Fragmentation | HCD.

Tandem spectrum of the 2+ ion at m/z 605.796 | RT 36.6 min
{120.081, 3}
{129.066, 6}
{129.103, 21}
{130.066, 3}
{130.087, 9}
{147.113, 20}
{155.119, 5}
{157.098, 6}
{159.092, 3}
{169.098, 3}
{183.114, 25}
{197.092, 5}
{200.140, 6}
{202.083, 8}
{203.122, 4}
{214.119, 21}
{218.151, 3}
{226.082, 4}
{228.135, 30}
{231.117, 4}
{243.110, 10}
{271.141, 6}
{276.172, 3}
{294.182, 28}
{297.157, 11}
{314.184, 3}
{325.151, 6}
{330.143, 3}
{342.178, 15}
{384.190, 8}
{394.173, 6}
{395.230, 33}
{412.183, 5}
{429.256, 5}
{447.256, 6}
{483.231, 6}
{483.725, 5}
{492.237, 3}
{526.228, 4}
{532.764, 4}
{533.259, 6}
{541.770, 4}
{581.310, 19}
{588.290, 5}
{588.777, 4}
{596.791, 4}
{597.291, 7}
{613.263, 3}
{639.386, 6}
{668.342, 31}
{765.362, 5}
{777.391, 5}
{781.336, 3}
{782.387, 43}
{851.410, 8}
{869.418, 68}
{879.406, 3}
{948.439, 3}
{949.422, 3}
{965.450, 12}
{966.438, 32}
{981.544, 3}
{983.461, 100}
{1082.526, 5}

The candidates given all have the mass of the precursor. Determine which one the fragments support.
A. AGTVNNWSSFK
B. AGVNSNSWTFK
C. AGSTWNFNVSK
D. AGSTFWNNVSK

Option B, AGVNSNSWTFK.

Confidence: 99%
Annotated peaks:
147.11  y1
294.18  y2
395.23  y3
581.31  y4
668.34  y5
782.39  y6
869.42  y7
983.46  y8
492.24  y8^2+
1082.53  y9
541.77  y9^2+
129.07  b2
228.14  b3
342.18  b4
129.10  y1-H2O
130.09  y1-NH3
276.17  y2-H2O
765.36  y6-NH3
851.41  y7-H2O
965.45  y8-H2O
966.44  y8-NH3
483.23  y8-H2O^2+
483.73  y8-NH3^2+
532.76  y9-H2O^2+
533.26  y9-NH3^2+
325.15  b4-NH3
412.18  b5-NH3
526.23  b6-NH3
613.26  b7-NH3
200.14  a3
314.18  a4
596.79  parent-H2O^2+
597.29  parent-NH3^2+
157.10  internal GV
202.08  internal NS
214.12  internal VN
271.14  internal GVN
120.08  imm(F)
159.09  imm(W)